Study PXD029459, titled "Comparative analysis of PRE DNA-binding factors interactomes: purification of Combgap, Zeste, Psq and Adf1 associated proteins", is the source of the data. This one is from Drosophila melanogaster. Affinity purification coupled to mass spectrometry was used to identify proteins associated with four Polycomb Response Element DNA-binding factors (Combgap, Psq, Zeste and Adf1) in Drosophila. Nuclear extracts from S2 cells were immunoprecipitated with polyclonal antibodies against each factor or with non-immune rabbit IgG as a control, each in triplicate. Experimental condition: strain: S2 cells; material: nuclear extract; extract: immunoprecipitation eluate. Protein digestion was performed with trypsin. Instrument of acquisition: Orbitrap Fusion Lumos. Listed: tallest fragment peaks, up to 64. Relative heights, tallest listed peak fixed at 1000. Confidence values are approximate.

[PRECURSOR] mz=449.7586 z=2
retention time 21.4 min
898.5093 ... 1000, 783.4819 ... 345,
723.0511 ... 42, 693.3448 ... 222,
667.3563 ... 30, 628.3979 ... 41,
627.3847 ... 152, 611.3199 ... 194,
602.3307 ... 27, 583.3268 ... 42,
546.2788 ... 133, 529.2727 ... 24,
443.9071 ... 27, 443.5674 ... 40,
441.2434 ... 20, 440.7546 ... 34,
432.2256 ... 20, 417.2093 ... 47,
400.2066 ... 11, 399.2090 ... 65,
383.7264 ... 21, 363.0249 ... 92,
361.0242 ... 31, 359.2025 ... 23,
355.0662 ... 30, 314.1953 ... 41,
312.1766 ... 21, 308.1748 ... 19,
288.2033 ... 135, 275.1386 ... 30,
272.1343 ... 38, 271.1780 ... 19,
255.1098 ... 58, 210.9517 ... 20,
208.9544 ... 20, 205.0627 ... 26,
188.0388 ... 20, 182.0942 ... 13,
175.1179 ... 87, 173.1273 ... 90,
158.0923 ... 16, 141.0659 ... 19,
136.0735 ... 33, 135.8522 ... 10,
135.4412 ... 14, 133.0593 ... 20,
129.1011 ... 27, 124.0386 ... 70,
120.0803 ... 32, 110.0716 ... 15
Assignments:
m/z 898.5093: prec
m/z 783.4819: y(6)
m/z 611.3199: b(5)
m/z 627.3847: y(5)
m/z 288.2033: y(2)
m/z 175.1179: y(1)
m/z 255.1098: b(2)-NH3
m/z 314.1953: y(5)²⁺
m/z 272.1343: b(2)
m/z 440.7546: prec-H2O²⁺
m/z 383.7264: y(6)-NH3²⁺
m/z 441.2434: prec-NH3²⁺
m/z 271.1780: y(2)-NH3
m/z 158.0923: y(1)-NH3
Likeliest peptide: DRPLEIR
Match confidence: 80%
Measured neutral mass: 897.503 Da